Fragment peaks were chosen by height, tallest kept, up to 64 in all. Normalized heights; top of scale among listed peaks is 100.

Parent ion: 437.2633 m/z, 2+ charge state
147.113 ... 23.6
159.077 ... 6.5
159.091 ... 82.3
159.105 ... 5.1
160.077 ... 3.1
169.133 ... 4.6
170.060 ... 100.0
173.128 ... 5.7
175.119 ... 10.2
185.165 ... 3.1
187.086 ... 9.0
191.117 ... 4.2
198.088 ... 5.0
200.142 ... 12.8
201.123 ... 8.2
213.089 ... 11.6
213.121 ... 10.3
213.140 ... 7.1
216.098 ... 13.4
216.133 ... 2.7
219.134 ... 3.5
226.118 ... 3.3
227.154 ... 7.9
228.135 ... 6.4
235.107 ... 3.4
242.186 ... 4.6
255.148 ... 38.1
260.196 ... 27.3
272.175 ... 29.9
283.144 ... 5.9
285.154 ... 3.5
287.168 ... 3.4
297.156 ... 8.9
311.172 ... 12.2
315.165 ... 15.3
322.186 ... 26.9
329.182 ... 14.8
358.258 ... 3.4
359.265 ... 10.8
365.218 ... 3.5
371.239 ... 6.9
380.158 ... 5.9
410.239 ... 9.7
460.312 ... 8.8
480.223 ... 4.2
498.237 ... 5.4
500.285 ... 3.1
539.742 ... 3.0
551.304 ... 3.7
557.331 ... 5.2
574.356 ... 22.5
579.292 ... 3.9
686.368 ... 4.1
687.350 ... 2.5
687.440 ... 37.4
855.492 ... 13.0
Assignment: WLNTVLK
Confidence: 99%
Mods: none | Chemical formula: C42H68N10O10 | Monoisotopic mass: 872.5120 Da | Cleavages seen: 6 of 6 | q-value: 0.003 | Species: Homo sapiens | Neutral mass: 872.512 Da | Specificity: one end was not made by the enzyme
Peak assignments: 147.11 (y1); 159.09 (imm(W)); 242.19 (y2-H2O); 260.20 (y2); 272.18 (a2); 297.16 (int. NTV-H2O); 311.17 (int. LNT-H2O); 315.17 (int. NTV); 329.18 (int. LNT); 359.27 (y3); 460.31 (y4); 498.24 (b4-NH3); 557.33 (y5-NH3); 574.36 (y5); 687.44 (y6)

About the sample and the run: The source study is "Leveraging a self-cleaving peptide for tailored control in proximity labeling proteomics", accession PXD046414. The sample was taken from Homo sapiens. Sample details: material: cells; extract: streptavidin pull-down of biotinylated proteins. Protein digestion was performed with trypsin. Instrument = Q Exactive HF. Fragments with a clear isotope pattern were recalculated as singly charged ions.